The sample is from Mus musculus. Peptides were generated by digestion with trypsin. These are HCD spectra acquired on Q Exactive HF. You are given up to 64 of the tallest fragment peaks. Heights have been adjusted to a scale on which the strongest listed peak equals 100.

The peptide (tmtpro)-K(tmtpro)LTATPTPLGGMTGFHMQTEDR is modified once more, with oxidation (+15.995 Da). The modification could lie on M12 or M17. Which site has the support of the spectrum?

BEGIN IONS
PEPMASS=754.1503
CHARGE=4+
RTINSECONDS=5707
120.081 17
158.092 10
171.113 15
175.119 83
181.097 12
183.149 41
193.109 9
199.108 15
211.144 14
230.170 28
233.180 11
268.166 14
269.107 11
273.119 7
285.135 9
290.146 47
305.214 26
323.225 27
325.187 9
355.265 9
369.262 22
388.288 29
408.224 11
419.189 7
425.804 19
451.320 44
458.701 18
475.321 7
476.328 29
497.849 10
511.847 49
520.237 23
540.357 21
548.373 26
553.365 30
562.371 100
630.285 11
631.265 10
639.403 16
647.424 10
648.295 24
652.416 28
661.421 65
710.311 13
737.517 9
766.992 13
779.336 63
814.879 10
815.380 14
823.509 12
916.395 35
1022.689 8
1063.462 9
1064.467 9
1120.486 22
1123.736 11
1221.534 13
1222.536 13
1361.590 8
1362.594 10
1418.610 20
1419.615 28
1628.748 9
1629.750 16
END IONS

The signal assigned to y6 at 779.336, y7 at 916.395 and y9 at 1120.486 is compatible with M12 and not with M17. M12 carries the modification: (tmtpro)-K(tmtpro)LTATPTPLGGM(ox)TGFHMQTEDR.

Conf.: confident
Fragment matches:
120.08 → imm(F)
158.09 → y1-NH3
171.11 → LG internal
175.12 → y1
181.10 → TP-H2O internal
183.15 → PL-CO internal
199.11 → TP internal
211.14 → PL internal
268.17 → PLG internal
269.11 → HM internal
273.12 → y2-NH3
285.14 → FH internal
290.15 → y2
305.21 → whole tag
325.19 → PLGG internal
369.26 → b1++
419.19 → y3
425.80 → b2++
458.70 → y7++
476.33 → b3++
511.85 → b4++
520.24 → y4
553.37 → b5-H2O++
562.37 → b5++
630.29 → y5-H2O
631.27 → y5-NH3
648.30 → y5
652.42 → b7-H2O++
661.42 → b7++
737.52 → b1
779.34 → y6
823.51 → b11++
916.40 → y7
1022.69 → b4
1063.46 → y8
1064.47 → y8 isotope
1120.49 → y9
1123.74 → b5
1221.53 → y10
1222.54 → y10 isotope
1361.59 → y12-CH4SO
1362.59 → y12-CH4SO isotope
1418.61 → y13-CH4SO
1419.62 → y13-CH4SO isotope
1628.75 → y15-CH4SO
1629.75 → y15-CH4SO isotope